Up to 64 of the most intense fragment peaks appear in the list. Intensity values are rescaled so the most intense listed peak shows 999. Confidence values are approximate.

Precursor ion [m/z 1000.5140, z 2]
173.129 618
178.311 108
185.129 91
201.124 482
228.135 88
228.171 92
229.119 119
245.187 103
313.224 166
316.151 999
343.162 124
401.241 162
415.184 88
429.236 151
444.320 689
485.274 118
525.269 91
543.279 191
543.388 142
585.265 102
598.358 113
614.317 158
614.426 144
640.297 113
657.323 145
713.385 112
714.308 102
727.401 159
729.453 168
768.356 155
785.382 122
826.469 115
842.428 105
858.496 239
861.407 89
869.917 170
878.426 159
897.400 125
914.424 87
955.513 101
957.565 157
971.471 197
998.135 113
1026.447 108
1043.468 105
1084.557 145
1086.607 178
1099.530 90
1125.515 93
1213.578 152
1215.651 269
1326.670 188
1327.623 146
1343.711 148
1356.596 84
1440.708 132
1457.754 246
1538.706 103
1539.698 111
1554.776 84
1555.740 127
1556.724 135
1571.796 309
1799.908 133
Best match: TVDLNNQEEVEDAVKAIL
Assignment confidence: 99%
Chemical formula: C85H142N22O33; Theoretical neutral mass: 1999.0110 Da; Precursor error: +1.2 ppm; Explained intensity: 75%; Bond coverage: 14 of 17; Source protein: Alpha-1,6-mannosylglycoprotein 6-beta-N-acetylglucosaminyltransferase A (MGAT5, Q09328); Protein positions: 578-595; Organism: Homo sapiens; Observed mass: 1999.013 Da; Residues the ladder does not order: T1-V2, K15-A16
Matched peaks: 173.13 is a(2), 185.13 is internal AI, 201.12 is b(2), 228.14 is internal LN, 228.17 is internal VK, 229.12 is internal DL, 245.19 is y(2), 313.22 is internal KAI, 316.15 is b(3), 343.16 is internal DLN, 401.24 is a(4), 415.18 is internal VEDA, 429.24 is b(4), 444.32 is y(4), 525.27 is b(5)-H2O, 543.28 is b(5), 543.39 is y(5), 614.43 is y(6), 640.30 is b(6)-NH3, 657.32 is b(6), 729.45 is y(7), 768.36 is b(7)-NH3, 785.38 is b(7), 858.50 is y(8), 869.92 is b(16)-NH3 2+, 878.43 is b(16) 2+, 897.40 is b(8)-NH3, 914.42 is b(8), 957.57 is y(9), 1026.45 is b(9)-NH3, 1043.47 is b(9), 1086.61 is y(10), 1125.52 is b(10)-NH3, 1215.65 is y(11), 1343.71 is y(12), 1457.75 is y(13), 1538.71 is b(14)-H2O, 1539.70 is b(14)-NH3, 1554.78 is y(14)-NH3, 1556.72 is b(14), 1571.80 is y(14), 1799.91 is y(16)

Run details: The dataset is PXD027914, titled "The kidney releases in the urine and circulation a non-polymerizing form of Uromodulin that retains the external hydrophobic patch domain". Taxon: Homo sapiens. Immunoprecipitation with anti-THP+EHP antibody; urea denaturation, TCEP reduction, chloroacetamide alkylation, PNGase F deglycosylation, trypsin/LysC or chymotrypsin digestion, C18 cleanup; Orbitrap Fusion Lumos (CID or EThcD) or Exploris 480 with FAIMS. Sample conditions: method: Orbitrap Fusion Lumos, chymotrypsin digest, EThcD. enzyme=chymotrypsin. Which fragmentation method? HCD.